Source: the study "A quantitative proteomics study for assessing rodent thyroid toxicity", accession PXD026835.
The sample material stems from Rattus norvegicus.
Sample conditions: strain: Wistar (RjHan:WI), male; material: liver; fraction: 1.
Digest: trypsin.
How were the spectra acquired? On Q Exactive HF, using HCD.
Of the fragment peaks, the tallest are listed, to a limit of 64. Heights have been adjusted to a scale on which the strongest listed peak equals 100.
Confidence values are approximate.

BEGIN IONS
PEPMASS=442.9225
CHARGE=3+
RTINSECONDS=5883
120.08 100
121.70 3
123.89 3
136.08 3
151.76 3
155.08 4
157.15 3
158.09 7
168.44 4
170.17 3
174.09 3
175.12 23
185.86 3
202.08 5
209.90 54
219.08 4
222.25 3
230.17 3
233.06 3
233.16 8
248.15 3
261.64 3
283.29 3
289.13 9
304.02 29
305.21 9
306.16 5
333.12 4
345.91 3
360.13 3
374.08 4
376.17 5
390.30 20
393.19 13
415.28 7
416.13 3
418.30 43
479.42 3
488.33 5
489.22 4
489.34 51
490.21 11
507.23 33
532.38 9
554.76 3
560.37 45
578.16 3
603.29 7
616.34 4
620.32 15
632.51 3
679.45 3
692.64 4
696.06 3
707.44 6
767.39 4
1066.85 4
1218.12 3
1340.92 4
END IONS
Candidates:
  [TMTpro]-LAAFLNSMR (very strong, 99%)
Error: +0.5 ppm
Matched intensity: 69%
Backbone bonds with an ion: 8 of 8
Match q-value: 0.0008
Source protein: Fatty-acid amide hydrolase 1 (Faah, P97612)
Location: 429-437
Precursor neutral mass: 1325.746 Da
Fragment assignments:
120.08  imm. F
158.09  y1-NH3
174.09  internal NS-CO
175.12  y1
202.08  internal NS
219.08  internal SM
289.13  y2-NH3
305.21  tag ion
306.16  y2
333.12  internal NSM
376.17  y3-NH3
390.30  a1
393.19  y3
418.30  b1
489.22  y4-H2O
489.34  b2
490.21  y4-NH3
507.23  y4
532.38  a3
560.37  b3
603.29  y5-NH3
620.32  y5
679.45  a4
707.44  b4
767.39  y6